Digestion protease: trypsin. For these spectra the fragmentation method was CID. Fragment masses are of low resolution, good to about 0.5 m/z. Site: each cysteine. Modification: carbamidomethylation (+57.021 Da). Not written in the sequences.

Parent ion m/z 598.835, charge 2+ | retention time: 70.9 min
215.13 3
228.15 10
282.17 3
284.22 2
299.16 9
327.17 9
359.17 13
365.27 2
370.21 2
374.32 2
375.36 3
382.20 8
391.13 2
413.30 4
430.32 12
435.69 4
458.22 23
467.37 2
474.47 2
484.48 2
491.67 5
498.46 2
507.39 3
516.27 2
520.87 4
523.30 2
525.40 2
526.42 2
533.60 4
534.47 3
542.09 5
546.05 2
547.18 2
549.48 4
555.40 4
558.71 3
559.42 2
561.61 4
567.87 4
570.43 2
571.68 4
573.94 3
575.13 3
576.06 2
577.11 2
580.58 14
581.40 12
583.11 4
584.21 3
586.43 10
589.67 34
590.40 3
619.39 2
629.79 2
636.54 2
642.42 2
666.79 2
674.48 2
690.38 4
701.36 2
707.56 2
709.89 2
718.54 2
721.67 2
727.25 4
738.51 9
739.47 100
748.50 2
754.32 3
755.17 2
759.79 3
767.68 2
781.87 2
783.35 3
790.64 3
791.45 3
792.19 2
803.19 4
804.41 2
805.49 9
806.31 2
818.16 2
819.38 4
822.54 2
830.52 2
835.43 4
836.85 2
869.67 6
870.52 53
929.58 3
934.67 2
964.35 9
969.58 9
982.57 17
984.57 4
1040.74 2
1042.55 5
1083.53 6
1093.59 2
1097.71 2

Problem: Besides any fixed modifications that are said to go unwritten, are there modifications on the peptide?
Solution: Yes, it carries a heavy SILAC label on K12.

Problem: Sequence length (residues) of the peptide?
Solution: 12 residues in total.

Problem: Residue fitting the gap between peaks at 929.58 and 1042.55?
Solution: Taking the difference yields 112.97, in agreement with leucine or isoleucine (L/I), residue mass 113.08.

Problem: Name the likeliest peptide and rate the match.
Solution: VGAVMPSGMVIK(+8)
Confidence in the match: 99%

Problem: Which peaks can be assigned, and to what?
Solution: b3 228.15 | a4 299.16 | b4 327.17 | a5 430.32 | b5 458.22 | parent-H2O++ 589.67 | y7 739.47 | y8 870.52 | b10 929.58 | y9 969.58 | b11 1042.55

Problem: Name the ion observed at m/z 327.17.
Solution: The signal at m/z 327.17 is annotated b4: the first 4 residues (VGAV), charge 1+.

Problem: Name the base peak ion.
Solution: The annotation at m/z 739.47 is y7, which stands for the last 7 residues (PSGMVIK), charge 1+.

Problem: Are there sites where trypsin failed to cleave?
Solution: Missed cleavages: none.